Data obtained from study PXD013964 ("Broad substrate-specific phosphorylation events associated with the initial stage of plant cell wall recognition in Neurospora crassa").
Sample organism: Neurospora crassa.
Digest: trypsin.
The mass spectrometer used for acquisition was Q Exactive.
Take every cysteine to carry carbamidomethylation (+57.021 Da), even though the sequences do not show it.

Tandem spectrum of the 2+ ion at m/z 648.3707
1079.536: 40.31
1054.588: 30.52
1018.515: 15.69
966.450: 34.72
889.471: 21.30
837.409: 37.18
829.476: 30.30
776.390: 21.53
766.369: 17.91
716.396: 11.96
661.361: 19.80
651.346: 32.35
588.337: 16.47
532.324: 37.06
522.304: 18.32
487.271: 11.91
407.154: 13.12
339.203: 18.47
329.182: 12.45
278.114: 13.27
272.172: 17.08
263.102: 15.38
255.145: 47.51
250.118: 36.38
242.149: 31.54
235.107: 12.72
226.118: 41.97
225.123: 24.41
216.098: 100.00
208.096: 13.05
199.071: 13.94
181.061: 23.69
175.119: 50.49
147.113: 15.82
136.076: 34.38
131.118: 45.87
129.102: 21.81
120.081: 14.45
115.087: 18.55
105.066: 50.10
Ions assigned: {"y1-H2O": 129.10, "y1": 147.11, "b2-NH3": 225.12, "b2": 242.15, "b3": 339.20, "y5": 588.34, "y6": 716.40, "y7": 829.48, "y9": 1054.59}
Suggested sequence: LQPQLQAQLEK, 99%
Formula: C57H98N16O18 | Theoretical neutral mass: 1294.7245 Da | Error: +1.8 ppm | Intensity explained: 19% | Cleavages seen: 6 of 10 | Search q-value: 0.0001 | Source protein: UPF0135 protein (NCU06108, Q7S5H9) | Residues whose order the peaks leave open: L1-Q2, A7-E10